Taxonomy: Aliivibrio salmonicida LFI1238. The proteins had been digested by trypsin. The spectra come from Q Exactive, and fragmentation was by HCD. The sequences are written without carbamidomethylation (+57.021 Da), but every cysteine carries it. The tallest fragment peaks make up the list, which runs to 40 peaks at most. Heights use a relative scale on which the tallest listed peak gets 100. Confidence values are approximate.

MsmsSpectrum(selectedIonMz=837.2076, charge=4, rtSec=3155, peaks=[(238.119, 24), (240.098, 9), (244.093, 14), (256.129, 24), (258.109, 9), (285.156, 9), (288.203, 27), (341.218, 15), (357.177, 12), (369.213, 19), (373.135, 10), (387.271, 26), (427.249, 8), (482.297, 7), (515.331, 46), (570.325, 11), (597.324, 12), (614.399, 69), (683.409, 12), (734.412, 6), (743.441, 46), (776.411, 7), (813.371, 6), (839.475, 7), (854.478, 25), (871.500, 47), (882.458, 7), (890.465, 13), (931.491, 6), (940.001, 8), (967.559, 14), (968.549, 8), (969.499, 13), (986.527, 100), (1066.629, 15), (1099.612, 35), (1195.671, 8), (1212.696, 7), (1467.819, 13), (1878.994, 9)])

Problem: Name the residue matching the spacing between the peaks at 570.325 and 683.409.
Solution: Observed difference: 113.084. Matching residue: leucine or isoleucine (L/I). Residue mass: 113.084.

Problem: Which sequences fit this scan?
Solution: IKEQAINGLVEQNNIDVPSALIDQEVQVLR
Chance of being right: 99%

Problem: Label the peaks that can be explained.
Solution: internal PSA-H2O = 238.119; internal EQ-H2O = 240.098; internal DQ = 244.093; internal PSA = 256.129; internal EQ = 258.109; internal ING = 285.156; y_2 = 288.203; internal QVL = 341.218; internal VEQ = 357.177; internal PSAL = 369.213; internal DQE = 373.135; y_3 = 387.271; y_7-H2O²⁺ = 427.249; internal PSALI = 482.297; y_4 = 515.331; b_5 = 570.325; internal PSALID = 597.324; y_5 = 614.399; b_6 = 683.409; y_13²⁺ = 734.412; y_6 = 743.441; b_14²⁺ = 776.411; b_8 = 854.478; y_7 = 871.500; b_16²⁺ = 890.465; b_17-NH3²⁺ = 931.491; b_17²⁺ = 940.001; b_9 = 967.559; y_8-NH3 = 969.499; y_8 = 986.527; b_10 = 1066.629; y_9 = 1099.612; b_11 = 1195.671; y_10 = 1212.696; y_13 = 1467.819; b_17 = 1878.994

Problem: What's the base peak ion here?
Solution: m/z 986.527 is y_8: the last 8 residues (DQEVQVLR), charge 1+.